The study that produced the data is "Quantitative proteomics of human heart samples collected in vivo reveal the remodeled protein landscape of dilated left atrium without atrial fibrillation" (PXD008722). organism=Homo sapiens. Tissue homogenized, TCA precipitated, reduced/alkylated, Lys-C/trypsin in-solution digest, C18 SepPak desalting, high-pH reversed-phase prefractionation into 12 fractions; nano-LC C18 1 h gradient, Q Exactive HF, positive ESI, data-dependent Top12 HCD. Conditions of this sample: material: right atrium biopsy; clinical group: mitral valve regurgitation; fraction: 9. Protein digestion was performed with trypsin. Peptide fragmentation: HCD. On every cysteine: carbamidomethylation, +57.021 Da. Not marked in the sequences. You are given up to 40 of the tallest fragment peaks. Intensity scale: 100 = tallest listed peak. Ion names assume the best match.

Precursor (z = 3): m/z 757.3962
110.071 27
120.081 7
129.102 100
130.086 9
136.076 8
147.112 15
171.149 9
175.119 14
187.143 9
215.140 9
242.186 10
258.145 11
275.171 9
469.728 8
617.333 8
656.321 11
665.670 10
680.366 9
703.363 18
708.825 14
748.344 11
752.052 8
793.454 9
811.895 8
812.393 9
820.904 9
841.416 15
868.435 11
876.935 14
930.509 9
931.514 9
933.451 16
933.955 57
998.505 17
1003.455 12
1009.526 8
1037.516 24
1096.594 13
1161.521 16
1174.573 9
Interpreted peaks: y1 147.112, y2 275.171, y9 1096.594, y10²⁺ 617.333, b8²⁺ 469.728, b9 1037.516, b10 1174.573, b11²⁺ 656.321, b14²⁺ 820.904, b17²⁺ 998.505, y1-H2O 129.102, y1-NH3 130.086, y2-NH3 258.145, b14-H2O²⁺ 811.895, b14-NH3²⁺ 812.393, b15-H2O²⁺ 868.435, a9 1009.526, immonium H 110.071
Possible identities:
  RLAEAEMHVHHLESLLEQK (prob. 0.90)
Modifications: none
Formula: C98H160N30O30S
Error: +1.3 ppm
Share of listed intensity explained: 51%
Cleavages seen: 7 of 18
Protein's organism: Homo sapiens
Precursor neutral mass: 2269.167 Da